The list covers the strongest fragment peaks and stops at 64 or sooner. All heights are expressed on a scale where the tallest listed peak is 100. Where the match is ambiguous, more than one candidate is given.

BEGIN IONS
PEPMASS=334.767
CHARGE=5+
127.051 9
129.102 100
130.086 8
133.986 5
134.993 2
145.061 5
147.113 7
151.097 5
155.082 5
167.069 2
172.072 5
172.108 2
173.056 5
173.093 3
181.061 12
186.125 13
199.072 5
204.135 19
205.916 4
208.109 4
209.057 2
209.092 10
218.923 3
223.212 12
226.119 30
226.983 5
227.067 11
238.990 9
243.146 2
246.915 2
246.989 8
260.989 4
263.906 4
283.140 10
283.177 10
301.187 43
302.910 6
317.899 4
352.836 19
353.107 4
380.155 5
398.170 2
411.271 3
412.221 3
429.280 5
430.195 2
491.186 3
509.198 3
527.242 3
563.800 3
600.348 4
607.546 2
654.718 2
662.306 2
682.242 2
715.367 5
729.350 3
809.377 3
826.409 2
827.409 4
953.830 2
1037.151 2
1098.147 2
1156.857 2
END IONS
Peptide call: EDGNKPGKEDGNKPGK (fairly confident)
Modifications: none
Formula: C68H112N22O27
Calculated mass: 1668.8067 Da
Explained intensity: 51%
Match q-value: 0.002
Protein match: Immunoglobulin G-binding protein A (spa, P38507)
Taxon: Staphylococcus aureus
Observed mass: 1668.799 Da
Peak labels:
y1-H2O: 129.102
y1-NH3: 130.086
y1: 147.113
y3++: 151.097
y2-H2O: 186.125
y2: 204.135
b2-H2O: 227.067
y3-H2O: 283.177
y3: 301.187
y4-H2O: 411.271
internal-PGKE: 412.221
y4: 429.280
internal-GKED: 430.195
y11++: 563.800
y6: 600.348
y7: 715.367
b8-NH3: 809.377
b8: 826.409

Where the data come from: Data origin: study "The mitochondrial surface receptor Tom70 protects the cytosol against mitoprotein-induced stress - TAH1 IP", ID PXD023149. Organism: Saccharomyces cerevisiae. Sample conditions: material: cell lysate; extract: GFP-Trap immunoprecipitate. Proteins were proteolysed with trypsin. Mass spectrometer used: Q Exactive HF. Where isotope peaks gave a fragment's charge, it was converted to its singly charged m/z.